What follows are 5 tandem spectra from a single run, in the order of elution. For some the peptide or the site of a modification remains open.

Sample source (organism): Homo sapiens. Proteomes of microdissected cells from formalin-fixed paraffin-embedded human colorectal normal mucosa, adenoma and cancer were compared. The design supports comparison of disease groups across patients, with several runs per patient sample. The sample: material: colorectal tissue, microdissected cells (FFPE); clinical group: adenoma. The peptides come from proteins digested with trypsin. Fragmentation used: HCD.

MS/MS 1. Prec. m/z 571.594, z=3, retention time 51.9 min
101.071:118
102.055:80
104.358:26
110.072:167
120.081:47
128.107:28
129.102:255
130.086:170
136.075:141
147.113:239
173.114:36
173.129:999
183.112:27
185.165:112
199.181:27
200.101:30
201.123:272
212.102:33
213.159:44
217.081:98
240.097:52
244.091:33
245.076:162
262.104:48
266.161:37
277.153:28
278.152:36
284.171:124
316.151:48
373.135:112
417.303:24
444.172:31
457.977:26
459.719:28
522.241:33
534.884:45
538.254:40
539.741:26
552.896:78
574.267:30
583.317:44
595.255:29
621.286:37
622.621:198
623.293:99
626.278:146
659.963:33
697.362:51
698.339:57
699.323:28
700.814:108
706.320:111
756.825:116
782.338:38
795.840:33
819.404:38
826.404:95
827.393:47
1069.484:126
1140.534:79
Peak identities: 147.113 [y1]; 284.171 [y2]; 583.317 [y5]; 697.362 [y6]; 826.404 [y7]; 1069.484 [y9]; 1140.534 [y10]; 699.323 [y12^2+]; 756.825 [y13^2+]; 201.123 [b2]; 316.151 [b3]; 129.102 [y1-18]; 130.086 [y1-17]; 266.161 [y2-18]; 183.112 [b2-18]; 626.278 [b6-18]; 173.129 [a2]; 200.101 [int QA]; 217.081 [int DE-28]; 244.091 [int N(deam)Q]; 245.076 [int DE]; 373.135 [int DEQ]; 444.172 [int DEQA]; 101.071 [Imm-Q]; 102.055 [Imm-E]; 110.072 [Imm-H]
Shortlist:
  SLDEQAN(deam)QENDALHK | about even, 55%
  SLDEQANQ(deam)ENDALHK | less likely, 30%
  SLDEQANQEN(deam)DALHK | less likely, 10%
Species: Homo sapiens

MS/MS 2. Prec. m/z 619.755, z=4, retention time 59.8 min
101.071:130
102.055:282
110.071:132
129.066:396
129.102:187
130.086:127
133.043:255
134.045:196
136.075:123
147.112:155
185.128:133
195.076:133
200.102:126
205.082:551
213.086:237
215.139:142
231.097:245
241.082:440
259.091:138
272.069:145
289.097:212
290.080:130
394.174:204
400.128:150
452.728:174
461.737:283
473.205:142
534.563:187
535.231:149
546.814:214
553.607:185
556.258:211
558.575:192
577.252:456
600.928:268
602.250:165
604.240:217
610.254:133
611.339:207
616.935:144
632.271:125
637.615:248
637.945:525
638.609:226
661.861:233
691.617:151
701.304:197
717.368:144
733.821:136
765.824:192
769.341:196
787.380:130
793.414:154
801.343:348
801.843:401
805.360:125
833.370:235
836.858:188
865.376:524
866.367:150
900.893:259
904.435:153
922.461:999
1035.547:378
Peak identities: 147.112 [y1]; 394.174 [y3]; 701.304 [y10^2+]; 765.824 [y11^2+]; 801.343 [y12^2+]; 534.563 [y12^3+]; 836.858 [y13^2+]; 865.376 [y14^2+]; 577.252 [y14^3+]; 900.893 [y15^2+]; 600.928 [y15^3+]; 259.091 [b2]; 129.102 [y1-18]; 130.086 [y1-17]; 733.821 [y11-64^2+]; 769.341 [y12-64^2+]; 833.370 [y14-64^2+]; 241.082 [b2-18]; 102.055 [a1]; 231.097 [a2]; 200.102 [int AGA]; 535.231 [int FYHS]; 101.071 [Imm-Q]; 110.071 [Imm-H]; 133.043 [Imm-C(cam)]; 136.075 [Imm-Y]; 801.843 [y12^2+ isotope]
Shortlist:
  EEEC(cam)QAGAAEM(ox)REQFYHSC(cam)K | highly likely, 90%
PTMs: carbamidomethylation on C4, oxidation on M11 and carbamidomethylation on C19; Calculated monoisotopic mass: 2474.9889 Da; Bond coverage: 9 of 19; Species: Homo sapiens

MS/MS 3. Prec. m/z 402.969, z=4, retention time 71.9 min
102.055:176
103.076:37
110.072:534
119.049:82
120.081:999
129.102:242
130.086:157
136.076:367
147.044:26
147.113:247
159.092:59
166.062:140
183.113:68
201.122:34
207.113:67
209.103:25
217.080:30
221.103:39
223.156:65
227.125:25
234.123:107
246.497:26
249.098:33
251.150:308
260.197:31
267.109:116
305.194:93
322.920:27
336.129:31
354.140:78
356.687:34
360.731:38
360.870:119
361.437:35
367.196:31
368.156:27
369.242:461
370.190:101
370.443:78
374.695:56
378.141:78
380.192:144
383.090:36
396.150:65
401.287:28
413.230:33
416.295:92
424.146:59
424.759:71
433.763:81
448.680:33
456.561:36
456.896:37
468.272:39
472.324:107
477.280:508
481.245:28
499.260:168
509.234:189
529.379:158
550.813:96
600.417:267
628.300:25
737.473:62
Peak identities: 147.113 [y1]; 416.295 [y3]; 529.379 [y4]; 600.417 [y5]; 737.473 [y6]; 369.242 [y6^2+]; 246.497 [y6^3+]; 433.763 [y7^2+]; 477.280 [y8^2+]; 550.813 [y9^2+]; 499.260 [y12^3+]; 374.695 [y12^4+]; 251.150 [b2]; 380.192 [b3]; 509.234 [b4]; 129.102 [y1-18]; 130.086 [y1-17]; 360.731 [y6-17^2+]; 424.759 [y7-18^2+]; 468.272 [y8-18^2+]; 223.156 [a2]; 209.103 [int HA]; 217.080 [int SE]; 249.098 [int HE-18]; 267.109 [int HE]; 336.129 [int SEH-18]; 354.140 [int SEH]; 378.141 [int HEE-18]; 396.150 [int HEE]; 102.055 [Imm-E]; 110.072 [Imm-H]; 120.081 [Imm-F]
Shortlist:
  IHEEFSEHALLRK | almost certain, 99%
PTMs: none; Calculated monoisotopic mass: 1607.8420 Da; Bond coverage: 11 of 12; Species: Homo sapiens

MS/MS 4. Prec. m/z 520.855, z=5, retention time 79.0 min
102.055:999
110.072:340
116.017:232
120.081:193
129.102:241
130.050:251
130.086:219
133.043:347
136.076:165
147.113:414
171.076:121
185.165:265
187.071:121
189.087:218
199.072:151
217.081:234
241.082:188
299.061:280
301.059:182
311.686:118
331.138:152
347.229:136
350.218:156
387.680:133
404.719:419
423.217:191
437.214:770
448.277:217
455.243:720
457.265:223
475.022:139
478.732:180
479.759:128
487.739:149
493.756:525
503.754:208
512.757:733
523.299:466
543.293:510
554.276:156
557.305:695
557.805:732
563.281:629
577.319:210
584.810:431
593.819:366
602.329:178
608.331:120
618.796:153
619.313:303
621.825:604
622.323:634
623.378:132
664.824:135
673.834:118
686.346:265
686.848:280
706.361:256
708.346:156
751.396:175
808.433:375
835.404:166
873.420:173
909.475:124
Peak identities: 147.113 [y1]; 523.299 [y4]; 311.686 [y5^2+]; 808.433 [y7]; 404.719 [y7^2+]; 909.475 [y8]; 455.243 [y8^2+]; 512.757 [y9^2+]; 563.281 [y10^2+]; 350.218 [b3]; 873.420 [b8]; 437.214 [b8^2+]; 493.756 [b9^2+]; 543.293 [b10^2+]; 593.819 [b11^2+]; 673.834 [b12^2+]; 129.102 [y1-18]; 130.086 [y1-17]; 503.754 [y9-18^2+]; 554.276 [y10-18^2+]; 618.796 [y11-18^2+]; 584.810 [b11-18^2+]; 664.824 [b12-18^2+]; 185.165 [a2]; 187.071 [int EG]; 189.087 [int TN(deam)-28]; 199.072 [int TN(deam)-18]; 217.081 [int TN(deam)]; 102.055 [Imm-E]; 110.072 [Imm-H]; 133.043 [Imm-C(cam)]; 136.076 [Imm-Y]
Shortlist:
  VLHEAEGHIVTC(cam)ETN(deam)TGEVYRGK | almost certain, 99%
PTMs: carbamidomethylation on C12 and deamidation on N15; Calculated monoisotopic mass: 2599.2337 Da; Bond coverage: 13 of 22; Species: Homo sapiens

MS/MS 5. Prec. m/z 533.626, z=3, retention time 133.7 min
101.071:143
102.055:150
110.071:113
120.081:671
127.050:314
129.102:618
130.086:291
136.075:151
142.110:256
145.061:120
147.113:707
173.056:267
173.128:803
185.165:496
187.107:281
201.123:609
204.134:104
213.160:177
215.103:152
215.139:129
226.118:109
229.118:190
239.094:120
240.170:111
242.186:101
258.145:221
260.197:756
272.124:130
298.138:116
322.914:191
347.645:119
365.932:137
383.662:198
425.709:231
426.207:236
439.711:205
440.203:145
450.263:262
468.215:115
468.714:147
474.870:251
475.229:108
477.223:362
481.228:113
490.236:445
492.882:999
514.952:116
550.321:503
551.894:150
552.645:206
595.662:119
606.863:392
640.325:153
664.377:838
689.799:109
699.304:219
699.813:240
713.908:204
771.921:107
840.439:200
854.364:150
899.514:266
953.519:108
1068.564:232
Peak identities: 147.113 [y1]; 260.197 [y2]; 899.514 [y8]; 450.263 [y8^2+]; 550.321 [y10^2+]; 606.863 [y11^2+]; 664.377 [y12^2+]; 713.908 [y13^2+]; 173.056 [b2]; 272.124 [b3]; 129.102 [y1-18]; 130.086 [y1-17]; 242.186 [y2-18]; 145.061 [a2]; 640.325 [int PKLEGD]; 102.055 [Imm-E]
Shortlist:
  GDVDISLPKLEGDLK | almost certain, 99%
PTMs: none; Calculated monoisotopic mass: 1597.8563 Da; Bond coverage: 7 of 14; Species: Homo sapiens